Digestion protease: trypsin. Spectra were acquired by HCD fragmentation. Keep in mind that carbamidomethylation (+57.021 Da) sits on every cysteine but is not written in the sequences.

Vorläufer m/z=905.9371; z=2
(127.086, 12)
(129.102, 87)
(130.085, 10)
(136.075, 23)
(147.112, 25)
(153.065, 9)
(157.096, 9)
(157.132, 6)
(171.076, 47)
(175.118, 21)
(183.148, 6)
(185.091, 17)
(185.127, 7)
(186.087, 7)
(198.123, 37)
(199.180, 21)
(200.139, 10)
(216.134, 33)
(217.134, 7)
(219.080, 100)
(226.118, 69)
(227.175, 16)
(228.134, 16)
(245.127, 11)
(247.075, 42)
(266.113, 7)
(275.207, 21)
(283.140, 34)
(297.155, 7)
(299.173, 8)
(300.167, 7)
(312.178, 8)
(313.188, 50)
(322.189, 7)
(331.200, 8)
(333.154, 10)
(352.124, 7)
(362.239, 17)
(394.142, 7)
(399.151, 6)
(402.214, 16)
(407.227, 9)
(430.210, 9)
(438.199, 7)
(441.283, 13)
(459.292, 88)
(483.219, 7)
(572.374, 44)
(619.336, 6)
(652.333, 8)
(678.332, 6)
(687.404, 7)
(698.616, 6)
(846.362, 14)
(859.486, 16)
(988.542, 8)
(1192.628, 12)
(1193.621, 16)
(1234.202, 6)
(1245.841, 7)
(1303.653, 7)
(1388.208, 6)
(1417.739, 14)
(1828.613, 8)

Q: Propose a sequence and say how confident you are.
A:
- DMFPQGFETADLPSKK: near certain, 99%

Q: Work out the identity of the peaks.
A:
129.102  y1-H2O
130.085  y1-NH3
147.112  y1
219.080  a2
247.075  b2
275.207  y2
283.140  internal-PQG
313.188  internal-PSK
333.154  internal-QGF
362.239  y3
394.142  b3
430.210  internal-FPQG
441.283  y4-H2O
459.292  y4
572.374  y5
652.333  y12-NH3²⁺
687.404  y6
859.486  y8
988.542  y9
1192.628  y11
1193.621  y11 13C
1303.653  y12-NH3
1417.739  y13

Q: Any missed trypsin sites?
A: No cut occurred after K15, so the count is 1.

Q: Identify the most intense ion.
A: The ion at m/z 219.080 is a2, corresponding to the first 2 residues (DM), charge 1+, minus CO.

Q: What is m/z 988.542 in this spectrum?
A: The peak at m/z 988.542 is assigned to y9, which represents the last 9 residues (ETADLPSKK), charge 1+.

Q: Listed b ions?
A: b2 and b3.